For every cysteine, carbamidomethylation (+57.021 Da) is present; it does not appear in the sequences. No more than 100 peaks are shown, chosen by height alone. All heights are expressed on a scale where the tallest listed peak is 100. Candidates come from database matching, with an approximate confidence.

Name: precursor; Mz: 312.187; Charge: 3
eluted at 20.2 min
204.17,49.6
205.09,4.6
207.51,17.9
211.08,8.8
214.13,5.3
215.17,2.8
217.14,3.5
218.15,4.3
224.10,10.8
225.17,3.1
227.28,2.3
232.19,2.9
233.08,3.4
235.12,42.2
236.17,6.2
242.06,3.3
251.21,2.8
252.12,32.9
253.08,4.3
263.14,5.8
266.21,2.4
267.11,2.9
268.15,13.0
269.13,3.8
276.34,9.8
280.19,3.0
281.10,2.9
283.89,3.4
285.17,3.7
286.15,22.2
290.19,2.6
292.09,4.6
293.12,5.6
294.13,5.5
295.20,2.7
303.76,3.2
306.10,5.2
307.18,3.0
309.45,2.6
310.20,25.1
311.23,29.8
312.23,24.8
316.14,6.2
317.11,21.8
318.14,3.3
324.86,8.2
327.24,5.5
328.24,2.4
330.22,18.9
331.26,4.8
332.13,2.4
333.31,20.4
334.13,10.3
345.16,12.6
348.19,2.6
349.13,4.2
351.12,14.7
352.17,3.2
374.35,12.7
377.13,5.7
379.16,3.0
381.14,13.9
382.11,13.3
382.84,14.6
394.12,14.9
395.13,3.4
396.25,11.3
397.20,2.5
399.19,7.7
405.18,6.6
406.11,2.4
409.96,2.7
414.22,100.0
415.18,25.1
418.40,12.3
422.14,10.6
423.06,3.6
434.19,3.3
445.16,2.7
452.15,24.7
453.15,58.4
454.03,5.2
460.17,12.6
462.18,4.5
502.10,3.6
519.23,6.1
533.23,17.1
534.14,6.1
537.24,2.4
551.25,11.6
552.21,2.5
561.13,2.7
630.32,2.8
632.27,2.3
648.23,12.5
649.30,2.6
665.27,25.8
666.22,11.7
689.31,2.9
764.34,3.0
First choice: VAVNHPLGK (0.99)
Theoretical neutral mass: 933.5396 Da | Backbone bonds with an ion: 7 of 8 | Species: Bacillus subtilis | Precursor neutral mass: 933.539 Da
Assignments: 204.17 (y2) | 207.51 (y4^2) | 252.12 (b3-H2O or b5-H2O^2) | 276.34 (y5^2) | 317.11 (y3) | 333.31 (y6^2) | 382.84 (y7^2) | 414.22 (y4) | 415.18 (y4+i) | 418.40 (y8^2) | 551.25 (y5) | 552.21 (y5+i) | 665.27 (y6) | 666.22 (y6+i) | 764.34 (y7)

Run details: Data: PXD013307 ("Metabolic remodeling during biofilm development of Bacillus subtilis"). organism=Bacillus subtilis subsp. subtilis NCIB 3610 = ATCC 6051 = DSM 10. Digestion was done with trypsin. Fragmentation | HCD. Fragment tolerance: 0.5 m/z.